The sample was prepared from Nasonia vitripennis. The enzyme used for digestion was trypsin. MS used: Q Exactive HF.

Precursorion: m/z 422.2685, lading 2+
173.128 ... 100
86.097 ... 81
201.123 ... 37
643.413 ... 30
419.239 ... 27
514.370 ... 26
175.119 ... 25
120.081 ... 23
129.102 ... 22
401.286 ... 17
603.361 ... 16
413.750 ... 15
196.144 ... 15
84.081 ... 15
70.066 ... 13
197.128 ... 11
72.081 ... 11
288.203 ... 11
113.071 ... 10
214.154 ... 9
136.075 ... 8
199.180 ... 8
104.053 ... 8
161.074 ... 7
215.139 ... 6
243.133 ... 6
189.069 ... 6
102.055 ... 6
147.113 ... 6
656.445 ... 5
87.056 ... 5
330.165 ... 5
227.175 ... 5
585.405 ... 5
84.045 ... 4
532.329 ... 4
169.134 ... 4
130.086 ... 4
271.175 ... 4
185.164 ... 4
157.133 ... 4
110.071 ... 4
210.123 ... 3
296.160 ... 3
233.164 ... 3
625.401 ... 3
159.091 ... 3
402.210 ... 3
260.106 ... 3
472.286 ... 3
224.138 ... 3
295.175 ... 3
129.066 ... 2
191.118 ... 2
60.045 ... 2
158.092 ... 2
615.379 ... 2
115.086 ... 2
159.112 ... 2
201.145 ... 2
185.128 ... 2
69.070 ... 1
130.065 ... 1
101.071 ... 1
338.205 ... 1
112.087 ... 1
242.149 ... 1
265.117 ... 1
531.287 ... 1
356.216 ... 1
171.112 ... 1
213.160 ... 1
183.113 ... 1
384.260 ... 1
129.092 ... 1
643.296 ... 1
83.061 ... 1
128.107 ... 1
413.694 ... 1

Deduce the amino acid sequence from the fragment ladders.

The precursor ion at m/z 422.2685 carries charge 2+, so its neutral mass is 842.522 Da.

y ladder (C-terminus first), start = water + proton (19.018):
y1 175.119: +156.101 = R
y2 288.203: +113.084 = L/I
y3 401.286: +113.083 = L/I
y4 514.370: +113.084 = L/I
y5 643.413: +129.043 = E
From the last y ion to the intact peptide (MH+): 200.12 = a gap consistent with L/I + S, or T + V

In the b series, reading runs from the N-terminus and begins at a proton (1.007):
b2 201.123: +200.116 = a gap consistent with L/I + S, or T + V
b3 330.165: +129.042 = E

Combined: (200.116 Da)ELLLR. These steps give only the mass of each gap. Mass does not tell L from I, so L stands for either.

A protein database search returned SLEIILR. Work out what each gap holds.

SL weighs 200.116, for the gap of 200.116.
Peptide mass: 842.523 Da (calculated).

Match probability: 0.99
Peaks accounted for:
a1 60.045
imm(E-18) 84.045
imm(L/I) 86.097
imm(E) 102.055
imm(R-17) 112.087
y1-17 158.092
a2 173.128
y1 175.119
b2-18 183.113
int(II-28) 199.180
b2 201.123
int(LE-28) 215.139
int(II) 227.175
int(LE) 243.133
y2-17 271.175
y2 288.203
b3 330.165
int(LEI-18) 338.205
int(LEI) 356.216
y3-17 384.260
y3 401.286
precursor-17^2 413.750
y4 514.370
y5-18 625.401
y5 643.413